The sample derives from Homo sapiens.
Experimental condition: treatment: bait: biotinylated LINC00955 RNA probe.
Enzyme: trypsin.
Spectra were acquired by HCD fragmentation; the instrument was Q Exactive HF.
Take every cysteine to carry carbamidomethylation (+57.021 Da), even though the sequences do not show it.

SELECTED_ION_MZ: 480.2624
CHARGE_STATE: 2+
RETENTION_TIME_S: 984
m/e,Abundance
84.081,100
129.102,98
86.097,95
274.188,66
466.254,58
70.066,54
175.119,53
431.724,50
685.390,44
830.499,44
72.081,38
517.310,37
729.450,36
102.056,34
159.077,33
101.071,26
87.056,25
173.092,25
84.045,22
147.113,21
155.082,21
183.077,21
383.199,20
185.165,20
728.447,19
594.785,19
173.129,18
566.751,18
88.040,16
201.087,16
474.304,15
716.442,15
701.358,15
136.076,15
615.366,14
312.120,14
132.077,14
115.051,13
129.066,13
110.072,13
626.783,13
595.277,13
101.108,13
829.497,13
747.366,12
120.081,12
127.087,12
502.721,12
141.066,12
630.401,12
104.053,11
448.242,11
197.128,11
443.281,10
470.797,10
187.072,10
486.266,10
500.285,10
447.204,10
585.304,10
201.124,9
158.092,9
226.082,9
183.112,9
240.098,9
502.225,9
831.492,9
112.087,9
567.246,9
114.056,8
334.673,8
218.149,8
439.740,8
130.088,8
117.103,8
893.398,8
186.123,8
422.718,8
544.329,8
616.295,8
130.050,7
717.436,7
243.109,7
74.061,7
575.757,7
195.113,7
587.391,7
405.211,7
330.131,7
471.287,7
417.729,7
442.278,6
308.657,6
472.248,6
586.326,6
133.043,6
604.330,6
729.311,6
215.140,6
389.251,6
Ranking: {"EAELGAK[+43.0058]AK": "medium"}
Assigned peaks:
84.081,imm. K-NH3
129.102,y1-H2O+
86.097,imm. L/I
517.310,y5+
102.056,a1+
173.092,a2+
84.045,imm. E-H2O
147.113,y1+
183.077,b2-H2O+
201.087,b2+
312.120,b3-H2O+
101.108,imm. K
500.285,y5-NH3+
201.124,y2-NH3+
218.149,y2+
130.088,y1-NH3+
330.131,b3+
442.278,y4-H2O+
389.251,y3+